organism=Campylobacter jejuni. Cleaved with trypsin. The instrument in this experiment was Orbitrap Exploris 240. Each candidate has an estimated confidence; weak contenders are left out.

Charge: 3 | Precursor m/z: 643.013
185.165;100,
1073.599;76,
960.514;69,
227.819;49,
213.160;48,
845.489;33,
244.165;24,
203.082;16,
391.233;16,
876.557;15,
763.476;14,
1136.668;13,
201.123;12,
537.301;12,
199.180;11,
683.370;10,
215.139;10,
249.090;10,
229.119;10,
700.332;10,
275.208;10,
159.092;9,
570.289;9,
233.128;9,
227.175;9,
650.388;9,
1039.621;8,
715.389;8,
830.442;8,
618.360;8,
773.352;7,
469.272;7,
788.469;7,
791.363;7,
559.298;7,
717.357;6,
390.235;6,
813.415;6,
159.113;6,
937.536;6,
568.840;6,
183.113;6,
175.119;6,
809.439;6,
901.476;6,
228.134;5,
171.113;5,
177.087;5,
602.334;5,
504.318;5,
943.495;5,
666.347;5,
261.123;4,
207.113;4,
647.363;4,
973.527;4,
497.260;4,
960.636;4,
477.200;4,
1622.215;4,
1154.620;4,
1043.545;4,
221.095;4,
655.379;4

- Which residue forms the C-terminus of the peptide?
  Lysine [K].

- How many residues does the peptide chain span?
  Peptide length = 16 residues.

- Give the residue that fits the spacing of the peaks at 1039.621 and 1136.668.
  It works out to 97.047, which fits proline (P) (residue mass 97.053).

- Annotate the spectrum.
  a2	221.095
b2	249.090
y2	275.208
y3	390.235
b4	477.200
y4	537.301
y9++	568.840
y5	650.388
y6	763.476
b7-H2O	773.352
b7	791.363
y7	876.557
y8	1039.621
y9	1136.668

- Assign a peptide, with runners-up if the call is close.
  M[+15.9949]TVELSNPYILLFDKK, confident